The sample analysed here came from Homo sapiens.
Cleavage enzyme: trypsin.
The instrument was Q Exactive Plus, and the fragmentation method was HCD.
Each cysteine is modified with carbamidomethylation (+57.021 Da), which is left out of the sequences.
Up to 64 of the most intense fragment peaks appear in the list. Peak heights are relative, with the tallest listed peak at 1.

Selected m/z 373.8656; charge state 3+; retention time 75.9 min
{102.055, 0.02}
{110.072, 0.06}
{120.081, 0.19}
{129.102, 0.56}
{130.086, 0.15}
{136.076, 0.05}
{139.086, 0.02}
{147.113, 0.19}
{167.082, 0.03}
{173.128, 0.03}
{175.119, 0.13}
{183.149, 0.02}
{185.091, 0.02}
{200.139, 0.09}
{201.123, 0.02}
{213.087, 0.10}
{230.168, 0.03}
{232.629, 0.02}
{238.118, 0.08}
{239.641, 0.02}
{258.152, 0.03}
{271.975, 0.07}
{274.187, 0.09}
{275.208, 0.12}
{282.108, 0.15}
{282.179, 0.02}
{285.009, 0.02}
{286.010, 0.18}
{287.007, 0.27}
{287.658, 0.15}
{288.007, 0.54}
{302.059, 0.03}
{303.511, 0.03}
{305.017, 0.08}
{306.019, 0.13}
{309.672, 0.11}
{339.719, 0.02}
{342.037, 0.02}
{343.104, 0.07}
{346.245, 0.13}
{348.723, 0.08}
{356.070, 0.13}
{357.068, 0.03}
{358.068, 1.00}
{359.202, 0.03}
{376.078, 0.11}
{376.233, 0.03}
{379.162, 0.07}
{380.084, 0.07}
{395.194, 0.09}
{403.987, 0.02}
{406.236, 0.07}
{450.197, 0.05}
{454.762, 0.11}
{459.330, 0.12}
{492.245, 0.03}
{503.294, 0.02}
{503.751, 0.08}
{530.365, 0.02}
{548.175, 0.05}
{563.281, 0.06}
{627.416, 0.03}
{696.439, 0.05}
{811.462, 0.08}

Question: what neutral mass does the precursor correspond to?
Using (m/z − 1.00728) × 3, the mass is 1118.575 Da.

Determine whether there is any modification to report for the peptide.
Yes. To report: phosphorylation on S4.

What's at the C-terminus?
That is lysine (K).

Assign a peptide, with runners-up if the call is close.
#1 LPDS(+79.97)PALAKK (99%)

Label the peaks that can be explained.
y1-H2O (129.102), y1 (147.113), y1-NH3 (130.086), y3 (346.245), y4 (459.330), y2 (275.208), y9-H3PO4^2+ (454.762), b4-H3PO4 (395.194), y7-H3PO4^2+ (348.723), y9^2+ (503.751), y8-H3PO4 (811.462), internal PDS(+79.97) (380.084), y8-H3PO4^2+ (406.236), b6-H3PO4 (563.281), internal PDS(+79.97)PA (548.175), y7-H3PO4 (696.439), y6 (627.416), b5-H3PO4 (492.245), y4^2+ (230.168), a2 (183.149), y5 (530.365), internal PAL (282.179)

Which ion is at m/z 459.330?
The ion observed at m/z 459.330 is y4. It represents the last 4 residues (LAKK), charge 1+.